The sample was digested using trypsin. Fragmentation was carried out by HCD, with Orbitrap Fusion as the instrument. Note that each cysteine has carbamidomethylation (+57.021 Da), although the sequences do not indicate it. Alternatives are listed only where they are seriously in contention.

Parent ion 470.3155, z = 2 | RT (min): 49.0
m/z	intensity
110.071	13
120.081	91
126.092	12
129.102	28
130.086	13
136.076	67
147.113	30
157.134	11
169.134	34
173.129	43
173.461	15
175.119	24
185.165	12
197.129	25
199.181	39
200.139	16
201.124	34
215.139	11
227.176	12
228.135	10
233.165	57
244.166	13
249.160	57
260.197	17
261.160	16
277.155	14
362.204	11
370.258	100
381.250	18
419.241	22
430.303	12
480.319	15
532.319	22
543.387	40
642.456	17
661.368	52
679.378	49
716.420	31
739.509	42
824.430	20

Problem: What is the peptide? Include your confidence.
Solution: LSPVLAVLK, very strong, 99%

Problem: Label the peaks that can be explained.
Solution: 129.102 y(1)-H2O, 130.086 y(1)-NH3, 147.113 y(1), 173.129 a(2), 201.124 b(2), 260.197 y(2), 370.258 y(7)^2, 381.250 PVLA internal, 430.303 y(4), 480.319 PVLAV internal, 543.387 y(5), 642.456 y(6), 739.509 y(7)

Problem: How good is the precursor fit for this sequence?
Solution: The calculated value is m/z 470.3155, and the resulting error is 0.0 ppm.

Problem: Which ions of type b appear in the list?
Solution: b2.

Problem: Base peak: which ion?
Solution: The m/z 370.258 peak is y(7)^2, meaning the last 7 residues (PVLAVLK), charge 2+.

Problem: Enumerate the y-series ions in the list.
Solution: y1, y2, y4, y5, y6 and y7.